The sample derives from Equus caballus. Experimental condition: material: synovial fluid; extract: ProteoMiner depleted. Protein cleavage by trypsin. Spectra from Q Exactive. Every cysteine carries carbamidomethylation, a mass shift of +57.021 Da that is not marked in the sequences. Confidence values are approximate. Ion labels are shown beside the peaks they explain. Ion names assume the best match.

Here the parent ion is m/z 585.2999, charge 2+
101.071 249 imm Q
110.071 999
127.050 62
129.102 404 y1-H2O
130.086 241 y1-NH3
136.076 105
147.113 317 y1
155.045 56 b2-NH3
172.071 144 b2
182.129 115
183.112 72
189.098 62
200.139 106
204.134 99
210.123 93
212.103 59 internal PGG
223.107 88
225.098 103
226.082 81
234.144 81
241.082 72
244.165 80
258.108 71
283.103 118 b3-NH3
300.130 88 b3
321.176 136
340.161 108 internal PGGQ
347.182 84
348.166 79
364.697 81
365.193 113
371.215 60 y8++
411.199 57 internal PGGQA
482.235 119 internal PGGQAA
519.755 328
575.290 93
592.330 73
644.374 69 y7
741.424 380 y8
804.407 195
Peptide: GNQEPGGQAALK (90%)
Mods: none
Monoisotopic mass: 1168.5836 Da
Mass error: +1.4 ppm
Explained intensity: 42%
Bond coverage: 5 of 11
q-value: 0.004
Source protein: Serpin family F member 2 (SERPINF2, A0A9L0TER8)
Observed mass: 1168.585 Da